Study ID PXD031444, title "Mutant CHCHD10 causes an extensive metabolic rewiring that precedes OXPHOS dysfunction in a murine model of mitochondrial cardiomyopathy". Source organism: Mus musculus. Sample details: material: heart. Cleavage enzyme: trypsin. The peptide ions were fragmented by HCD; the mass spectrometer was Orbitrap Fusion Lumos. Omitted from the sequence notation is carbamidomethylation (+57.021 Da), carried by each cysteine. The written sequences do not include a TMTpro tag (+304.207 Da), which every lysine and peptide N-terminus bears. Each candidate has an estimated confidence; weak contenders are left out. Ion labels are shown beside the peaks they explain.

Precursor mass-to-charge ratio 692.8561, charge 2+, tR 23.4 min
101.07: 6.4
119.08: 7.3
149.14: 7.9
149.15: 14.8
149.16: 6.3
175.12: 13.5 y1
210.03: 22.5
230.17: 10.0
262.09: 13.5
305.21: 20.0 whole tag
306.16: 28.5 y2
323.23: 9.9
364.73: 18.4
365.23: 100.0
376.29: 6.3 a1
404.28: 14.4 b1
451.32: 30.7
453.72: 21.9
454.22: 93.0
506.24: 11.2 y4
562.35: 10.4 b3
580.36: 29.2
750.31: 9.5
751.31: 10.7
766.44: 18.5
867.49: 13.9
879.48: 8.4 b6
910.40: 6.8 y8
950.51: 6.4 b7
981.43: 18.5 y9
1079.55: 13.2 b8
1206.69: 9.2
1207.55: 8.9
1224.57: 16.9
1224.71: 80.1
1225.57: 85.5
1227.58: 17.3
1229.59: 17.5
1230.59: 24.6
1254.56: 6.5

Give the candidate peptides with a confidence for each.
1) VASSTEAEMR, probability 99%

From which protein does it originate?
Titin (Ttn, A2ASS6), residues 350 to 359.

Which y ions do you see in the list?
y1, y2, y4, y8 and y9.